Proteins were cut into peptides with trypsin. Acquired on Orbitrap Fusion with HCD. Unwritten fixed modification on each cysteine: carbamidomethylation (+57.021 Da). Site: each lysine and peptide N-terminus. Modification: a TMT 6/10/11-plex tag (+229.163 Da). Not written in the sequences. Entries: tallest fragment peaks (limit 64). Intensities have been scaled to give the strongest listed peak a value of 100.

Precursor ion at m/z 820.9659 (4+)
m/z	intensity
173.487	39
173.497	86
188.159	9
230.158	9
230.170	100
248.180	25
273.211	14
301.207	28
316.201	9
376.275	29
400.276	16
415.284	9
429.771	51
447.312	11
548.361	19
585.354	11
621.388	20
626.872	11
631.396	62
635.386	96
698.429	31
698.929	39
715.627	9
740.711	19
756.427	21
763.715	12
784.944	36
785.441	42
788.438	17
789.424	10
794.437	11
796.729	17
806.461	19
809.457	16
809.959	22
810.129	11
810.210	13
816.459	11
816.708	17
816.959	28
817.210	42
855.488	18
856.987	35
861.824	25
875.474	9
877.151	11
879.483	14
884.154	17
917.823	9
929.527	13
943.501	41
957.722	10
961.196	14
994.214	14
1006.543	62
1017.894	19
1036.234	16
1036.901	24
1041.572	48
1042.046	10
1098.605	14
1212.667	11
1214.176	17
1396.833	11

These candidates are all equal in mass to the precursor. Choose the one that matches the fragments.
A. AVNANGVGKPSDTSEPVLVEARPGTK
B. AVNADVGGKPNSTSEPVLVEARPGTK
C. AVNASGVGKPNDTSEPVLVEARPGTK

A, that is, AVNANGVGKPSDTSEPVLVEARPGTK.

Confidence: 99%
Ion assignments:
230.170,tag ion
635.386,b(9)^2
1006.543,y(17)^2
631.396,y(4)
429.771,y(6)^2
1041.572,b(17)^2
817.210,parent-NH3^4 iso2
785.441,b(12)^2 iso1
943.501,b(15)^2
698.929,y(11)^2 iso1
784.944,b(12)^2
856.987,y(14)^2
698.429,y(11)^2
376.275,y(1)
816.959,parent-NH3^4 iso1
301.207,b(1)
756.427,b(6)
806.461,y(13)^2
855.488,b(7)
816.708,parent-NH3^4
884.154,b(22)^3
400.276,b(2)
809.457,y(19)^3
961.196,y(24)^3
994.214,y(25)^3
273.211,a(1)
626.872,b(9)-NH3^2
816.459,parent-H2O^4
585.354,b(4)
316.201,y(4)^2
230.158,y(2)-H2O^2
415.284,internal GK